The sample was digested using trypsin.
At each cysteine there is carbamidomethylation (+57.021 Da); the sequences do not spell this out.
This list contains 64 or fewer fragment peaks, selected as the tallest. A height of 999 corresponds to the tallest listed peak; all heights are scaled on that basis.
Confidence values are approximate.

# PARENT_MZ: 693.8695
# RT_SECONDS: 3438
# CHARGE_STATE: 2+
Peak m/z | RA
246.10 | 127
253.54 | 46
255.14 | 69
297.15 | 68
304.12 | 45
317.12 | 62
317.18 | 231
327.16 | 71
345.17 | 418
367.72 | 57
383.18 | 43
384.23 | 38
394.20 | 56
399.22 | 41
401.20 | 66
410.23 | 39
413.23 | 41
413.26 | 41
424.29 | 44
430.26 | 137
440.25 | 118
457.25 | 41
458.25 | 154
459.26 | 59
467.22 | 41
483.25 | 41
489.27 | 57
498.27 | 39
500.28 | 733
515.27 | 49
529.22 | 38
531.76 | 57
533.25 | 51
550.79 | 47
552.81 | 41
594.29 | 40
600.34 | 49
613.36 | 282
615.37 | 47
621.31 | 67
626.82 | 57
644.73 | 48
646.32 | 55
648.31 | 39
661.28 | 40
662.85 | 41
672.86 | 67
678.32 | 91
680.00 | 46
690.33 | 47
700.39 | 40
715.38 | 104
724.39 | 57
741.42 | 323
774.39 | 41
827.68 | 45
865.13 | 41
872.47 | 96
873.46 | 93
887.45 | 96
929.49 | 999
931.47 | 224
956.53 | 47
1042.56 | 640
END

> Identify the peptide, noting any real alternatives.
STGVIGMQLPIDR (0.99)

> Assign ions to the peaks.
- b3, 246.10
- int. GMQ, 317.12
- a4, 317.18
- b4-H2O, 327.16
- b4, 345.17
- a5, 430.26
- b5-H2O, 440.25
- b5, 458.25
- y4-NH3, 483.25
- y4, 500.28
- b6, 515.27
- y5, 613.36
- b7, 646.32
- y6-NH3, 724.39
- y6, 741.42
- b8, 774.39
- y7, 872.47
- b9, 887.45
- y8, 929.49
- y9, 1042.56

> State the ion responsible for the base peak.
mz=929.49; ion=y8; description=the last 8 residues (GMQLPIDR), charge 1+

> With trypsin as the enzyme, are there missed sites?
None present.

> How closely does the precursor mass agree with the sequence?
Theoretical m/z 693.8741; mass error -6.7 ppm.